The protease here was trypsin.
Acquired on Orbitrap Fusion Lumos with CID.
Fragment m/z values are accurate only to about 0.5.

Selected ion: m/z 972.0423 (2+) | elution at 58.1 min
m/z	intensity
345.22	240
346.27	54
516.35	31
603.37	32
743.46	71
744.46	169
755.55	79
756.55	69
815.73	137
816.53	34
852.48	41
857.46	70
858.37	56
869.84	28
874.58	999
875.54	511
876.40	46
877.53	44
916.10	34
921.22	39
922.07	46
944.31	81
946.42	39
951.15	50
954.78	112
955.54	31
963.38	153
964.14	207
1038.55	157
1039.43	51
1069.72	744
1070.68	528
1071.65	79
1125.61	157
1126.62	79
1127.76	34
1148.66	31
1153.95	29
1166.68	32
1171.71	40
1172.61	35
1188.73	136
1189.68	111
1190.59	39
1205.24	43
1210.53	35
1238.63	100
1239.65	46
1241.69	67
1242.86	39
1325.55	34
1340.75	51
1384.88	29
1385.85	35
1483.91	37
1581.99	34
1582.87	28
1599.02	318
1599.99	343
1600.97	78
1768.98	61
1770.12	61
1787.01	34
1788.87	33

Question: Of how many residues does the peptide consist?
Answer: 18 residues long.

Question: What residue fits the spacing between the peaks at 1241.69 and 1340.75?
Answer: The residue matching the gap of 99.06 is valine (V), residue mass 99.07.

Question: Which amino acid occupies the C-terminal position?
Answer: That is arginine (R).

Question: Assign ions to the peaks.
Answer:
345.22	y3
603.37	b5
755.55	y7
852.48	y8-NH3
857.46	b8-NH3
874.58	b8
875.54	b8 iso1
963.38	p-H2O 2+
1069.72	y10
1070.68	y10 iso1
1166.68	y11-H2O
1171.71	b11-NH3
1172.61	b11-NH3 iso1
1188.73	b11
1189.68	b11 iso1
1241.69	y12
1242.86	y12 iso1
1340.75	y13
1384.88	b13
1483.91	b14
1581.99	b15-NH3
1582.87	b15-NH3 iso1
1599.02	b15
1599.99	b15 iso1
1787.01	y17

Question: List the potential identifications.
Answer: RIYGIVGDSLNPVVDAVR (prob. 99%)

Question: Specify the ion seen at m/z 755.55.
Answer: The peak at m/z 755.55 belongs to y7, i.e. the last 7 residues (PVVDAVR), charge 1+.

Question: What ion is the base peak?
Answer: m/z 874.58 corresponds to b8, i.e. the first 8 residues (RIYGIVGD), charge 1+.

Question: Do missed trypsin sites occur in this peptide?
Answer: The sequence shows 1: after R1.

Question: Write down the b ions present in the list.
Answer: b5, b8, b11, b13, b14 and b15.